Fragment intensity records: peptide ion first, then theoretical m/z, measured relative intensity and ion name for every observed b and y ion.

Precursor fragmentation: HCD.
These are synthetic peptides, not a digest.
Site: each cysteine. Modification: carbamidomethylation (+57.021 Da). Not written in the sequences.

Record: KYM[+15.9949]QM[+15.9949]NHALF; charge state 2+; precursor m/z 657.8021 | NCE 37
483.202 = 100 "b7++",
828.338 = 39 "b6+",
518.721 = 31 "b8++",
166.086 = 15 "y1+",
279.170 = 13 "y2+",
292.166 = 10 "b2+",
714.295 = 6 "b5+",
567.260 = 5 "b4+",
748.345 = 5 "y6+",
439.201 = 5 "b3+",
575.263 = 4 "b9++",
965.397 = 4 "b7+",
601.309 = 3 "y5+",
1023.439 = 2 "y8+",
876.403 = 1 "y7+",
1186.502 = 1 "y9+",
357.651 = 1 "b5++"

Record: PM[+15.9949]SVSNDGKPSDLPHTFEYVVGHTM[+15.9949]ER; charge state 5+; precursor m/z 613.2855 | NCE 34
746.325 = 100 "y6+",
175.119 = 93 "y1+",
245.095 = 90 "b2+",
552.245 = 68 "y4+",
845.393 = 66 "y7+",
747.298 = 57 "b7+",
345.155 = 50 "y5++",
652.632 = 48 "b18+++",
711.002 = 47 "y18+++",
431.196 = 43 "b4+",
859.901 = 42 "y14++",
616.267 = 38 "b12++",
423.200 = 37 "y7++",
373.666 = 37 "y6++",
689.304 = 37 "y5+",
692.322 = 35 "y11++",
332.127 = 34 "b3+",
632.271 = 23 "b6+",
573.603 = 19 "y14+++",
742.846 = 19 "y12++",
672.809 = 19 "b13++",
944.462 = 18 "y8+",
1187.555 = 18 "b22++",
518.228 = 17 "b5+",
932.414 = 17 "b9+",
811.375 = 17 "y13++",
541.252 = 16 "y13+++",
451.197 = 15 "y3+",
304.162 = 11 "y2+",
560.595 = 11 "b16+++",
472.735 = 8 "y8++",
495.566 = 8 "y12+++",
611.298 = 7 "y15+++"

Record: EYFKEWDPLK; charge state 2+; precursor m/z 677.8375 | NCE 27
357.250 = 100 "y3+",
998.425 = 42 "b7+",
787.398 = 23 "y6+",
531.785 = 20 "y8++",
147.113 = 20 "y1+",
915.493 = 16 "y7+",
293.113 = 16 "b2+",
1062.562 = 16 "y8+",
658.356 = 13 "y5+",
613.316 = 12 "y9++",
1208.562 = 8 "b9+",
697.319 = 7 "b5+",
472.277 = 7 "y4+",
260.197 = 5 "y2+",
440.182 = 4 "b3+",
458.250 = 4 "y7++",
883.398 = 3 "b6+",
568.277 = 3 "b4+",
548.243 = 1 "b8++",
1095.478 = 1 "b8+",
499.716 = 1 "b7++"

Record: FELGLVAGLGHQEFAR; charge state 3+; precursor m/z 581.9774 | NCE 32
277.118 = 100 "b2+",
844.406 = 60 "y7+",
543.278 = 58 "y10++",
1085.549 = 54 "y10+",
734.407 = 52 "y14++",
1014.512 = 50 "y9+",
592.812 = 48 "y11++",
677.865 = 45 "y13++",
507.759 = 38 "y9++",
175.119 = 24 "y1+",
650.326 = 21 "y5+",
649.354 = 17 "y12++",
787.385 = 17 "y6+",
957.490 = 13 "y8+",
522.267 = 12 "y4+",
422.707 = 10 "y7++",
393.224 = 8 "y3+",
1184.617 = 8 "y11+",
447.224 = 7 "b4+"